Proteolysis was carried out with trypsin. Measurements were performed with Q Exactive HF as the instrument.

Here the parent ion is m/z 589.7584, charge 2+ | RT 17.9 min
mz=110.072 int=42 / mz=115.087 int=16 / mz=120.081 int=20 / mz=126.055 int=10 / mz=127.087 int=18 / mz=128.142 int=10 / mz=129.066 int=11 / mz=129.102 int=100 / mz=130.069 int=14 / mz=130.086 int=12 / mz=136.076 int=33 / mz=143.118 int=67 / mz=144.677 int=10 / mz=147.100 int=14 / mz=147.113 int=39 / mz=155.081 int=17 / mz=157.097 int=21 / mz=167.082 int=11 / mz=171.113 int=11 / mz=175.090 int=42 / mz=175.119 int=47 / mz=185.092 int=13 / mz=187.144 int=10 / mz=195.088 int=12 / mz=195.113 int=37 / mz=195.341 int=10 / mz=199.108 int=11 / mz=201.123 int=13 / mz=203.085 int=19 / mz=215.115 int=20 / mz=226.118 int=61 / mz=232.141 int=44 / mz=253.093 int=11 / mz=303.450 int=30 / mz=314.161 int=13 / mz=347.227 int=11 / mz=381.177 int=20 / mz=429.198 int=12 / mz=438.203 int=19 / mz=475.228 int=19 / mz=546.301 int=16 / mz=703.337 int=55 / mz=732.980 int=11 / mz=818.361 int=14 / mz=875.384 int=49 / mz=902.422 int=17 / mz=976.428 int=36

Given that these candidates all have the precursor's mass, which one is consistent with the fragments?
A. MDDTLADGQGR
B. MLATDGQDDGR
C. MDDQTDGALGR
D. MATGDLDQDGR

Which one? D, MATGDLDQDGR. Match counts for b and y ions: 2 for A, 2 for B, 2 for C and 9 for D.

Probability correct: 0.99
Fragment annotation:
175.090  a2
175.119  y1
203.085  b2
215.115  y2-NH3
232.141  y2
438.203  y8^2
475.228  y4
703.337  y6
818.361  y7
875.384  y8
976.428  y9